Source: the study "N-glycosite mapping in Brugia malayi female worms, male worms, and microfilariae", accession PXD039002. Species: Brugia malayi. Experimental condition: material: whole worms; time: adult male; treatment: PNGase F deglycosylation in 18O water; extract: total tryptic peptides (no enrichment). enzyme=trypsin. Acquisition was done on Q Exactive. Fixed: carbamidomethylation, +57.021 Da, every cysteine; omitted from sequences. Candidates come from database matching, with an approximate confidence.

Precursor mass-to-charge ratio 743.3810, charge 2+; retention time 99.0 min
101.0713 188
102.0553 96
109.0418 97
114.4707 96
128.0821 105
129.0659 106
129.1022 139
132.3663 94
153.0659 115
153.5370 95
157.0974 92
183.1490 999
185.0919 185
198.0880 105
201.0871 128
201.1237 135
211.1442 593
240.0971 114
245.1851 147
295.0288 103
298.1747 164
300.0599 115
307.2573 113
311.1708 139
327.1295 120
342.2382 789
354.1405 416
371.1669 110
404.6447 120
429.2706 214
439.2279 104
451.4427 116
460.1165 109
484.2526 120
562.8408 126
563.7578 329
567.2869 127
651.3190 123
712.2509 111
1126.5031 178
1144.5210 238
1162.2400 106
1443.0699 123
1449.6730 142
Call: QQNLTTNEQSPIL [90%]
PTMs: none; Formula: C62H104N18O24; Error: +0.2 ppm; Explained intensity: 36%; Bonds covered: 5 of 12; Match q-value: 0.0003; Organism: Brugia malayi; Precursor neutral mass: 1484.747 Da; Residues whose order the peaks leave open: Q1-N3, T5-Q9
Fragment ions:
y2: 245.19
y3: 342.24
y4: 429.27
b3: 371.17
b4: 484.25
b10: 1144.52
b2-NH3: 240.10
b3-NH3: 354.14
b5-H2O: 567.29
b10-H2O: 1126.50
a1: 101.07
int. SPI: 298.17
Imm-E: 102.06